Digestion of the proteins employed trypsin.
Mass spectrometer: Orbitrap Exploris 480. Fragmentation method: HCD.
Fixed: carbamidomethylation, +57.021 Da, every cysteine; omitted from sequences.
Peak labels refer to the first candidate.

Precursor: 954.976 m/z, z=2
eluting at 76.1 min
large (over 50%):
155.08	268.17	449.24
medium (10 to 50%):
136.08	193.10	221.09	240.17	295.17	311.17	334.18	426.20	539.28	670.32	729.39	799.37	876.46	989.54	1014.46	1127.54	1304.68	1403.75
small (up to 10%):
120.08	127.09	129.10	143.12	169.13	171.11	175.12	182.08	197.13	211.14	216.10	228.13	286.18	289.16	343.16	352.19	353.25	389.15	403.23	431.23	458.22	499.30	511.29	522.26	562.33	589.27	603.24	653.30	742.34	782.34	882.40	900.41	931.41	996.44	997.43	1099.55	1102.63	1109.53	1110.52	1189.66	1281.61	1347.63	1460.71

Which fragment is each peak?
182.08 [y1]; 295.17 [y2]; 352.19 [y3]; 449.24 [y4]; 562.33 [y5]; 221.09 [b2]; 334.18 [b3]; 431.23 [b4]; 1347.63 [b12]; 1460.71 [b13]; 742.34 [b7-NH3]; 193.10 [a2]; 403.23 [a4]; 268.17 [LPG internal]; 311.17 [PVN internal]; 343.16 [NDL internal]; 426.20 [PVND internal]; 458.22 [ETNL internal]; 539.28 [PVNDL internal]; 670.32 [PVNDLM internal]; 136.08 [imm(Y)]

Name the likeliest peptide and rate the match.
- GYIPVNDLMETNLPGIY | confident, 99%

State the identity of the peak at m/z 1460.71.
mz=1460.71; ion=b13; description=the first 13 residues (GYIPVNDLMETNL), charge 1+

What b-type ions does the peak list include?
b2, b3, b4, b12 and b13.

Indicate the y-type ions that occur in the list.
y1, y2, y3, y4 and y5.

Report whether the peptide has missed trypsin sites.
Zero.